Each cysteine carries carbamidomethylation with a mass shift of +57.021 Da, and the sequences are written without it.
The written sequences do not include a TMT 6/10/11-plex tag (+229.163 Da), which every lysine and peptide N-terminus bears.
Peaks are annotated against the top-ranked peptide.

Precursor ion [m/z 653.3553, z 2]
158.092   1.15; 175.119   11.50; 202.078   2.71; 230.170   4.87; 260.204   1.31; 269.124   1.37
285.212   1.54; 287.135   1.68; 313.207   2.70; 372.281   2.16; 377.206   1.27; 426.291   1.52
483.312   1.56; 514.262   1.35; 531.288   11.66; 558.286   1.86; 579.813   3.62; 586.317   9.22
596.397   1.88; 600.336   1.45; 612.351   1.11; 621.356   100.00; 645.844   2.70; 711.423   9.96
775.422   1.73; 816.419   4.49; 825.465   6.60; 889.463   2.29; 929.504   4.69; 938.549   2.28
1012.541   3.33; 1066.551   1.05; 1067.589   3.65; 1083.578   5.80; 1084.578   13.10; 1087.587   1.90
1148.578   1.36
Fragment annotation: 158.092 is y1-NH3, 175.119 is y1, 230.170 is tag ion, 287.135 is y2-NH3, 377.206 is b1, 426.291 is b2-CH4SO, 483.312 is b3-CH4SO, 514.262 is y4-NH3, 531.288 is y4, 596.397 is b4-CH4SO, 621.356 is prec-CH4SO^2, 711.423 is b5-CH4SO, 775.422 is b5, 816.419 is y7, 825.465 is b6-CH4SO, 889.463 is b6, 929.504 is y8, 938.549 is b7-CH4SO, 1067.589 is b8-CH4SO
Rank 1: M[Oxidation]LGLDNIER
Probability correct: 0.99
Mods: oxidation on M1 | Formula: C52[13C]4H97N14[15N]O18S | Precursor error: -0.1 ppm | Bond coverage: 5 of 8 | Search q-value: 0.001

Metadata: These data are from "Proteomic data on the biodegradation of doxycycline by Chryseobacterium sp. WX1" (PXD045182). The sample comes from Chryseobacterium sp. P567. Sample conditions: strain: WX1; material: cells; time: 24 h; medium: doxycycline degradation medium. The peptides result from digestion with trypsin. Acquisition details: instrument Orbitrap Exploris 480, fragmentation HCD.